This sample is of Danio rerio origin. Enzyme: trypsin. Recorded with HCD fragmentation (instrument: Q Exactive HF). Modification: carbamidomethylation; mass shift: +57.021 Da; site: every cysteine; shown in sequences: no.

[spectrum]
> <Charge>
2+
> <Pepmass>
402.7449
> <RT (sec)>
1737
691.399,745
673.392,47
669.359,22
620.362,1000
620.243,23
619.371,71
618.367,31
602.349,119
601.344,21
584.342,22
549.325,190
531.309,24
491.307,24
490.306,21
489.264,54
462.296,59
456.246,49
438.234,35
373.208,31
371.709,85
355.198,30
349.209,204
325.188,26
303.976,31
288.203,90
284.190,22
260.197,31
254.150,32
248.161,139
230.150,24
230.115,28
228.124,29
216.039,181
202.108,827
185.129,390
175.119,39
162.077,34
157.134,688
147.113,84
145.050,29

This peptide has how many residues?
Length: 8 residues.

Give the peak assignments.
147.113 y1 +K | 248.161 y2 +T | 349.209 y3 +T | 462.296 y4 +L | 549.325 y5 +S | 620.362 y6 +A | 691.399 y7 +A | 185.129 b2 +LA | 230.150 y2-18 | 531.309 y5-18 | 602.349 y6-18 | 673.392 y7-18 | 325.188 b4-18 | 157.134 a2 | 230.115 int(AAS) | 373.208 int(ASLT)

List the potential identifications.
LAASLTTK
Match probability: 0.99
Other candidates: nothing close

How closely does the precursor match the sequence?
Since the calculated m/z is 402.7449, the error works out to 0.0 ppm.

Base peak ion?
At m/z 620.362 the ion is y6, which denotes the last 6 residues (ASLTTK), charge 1+.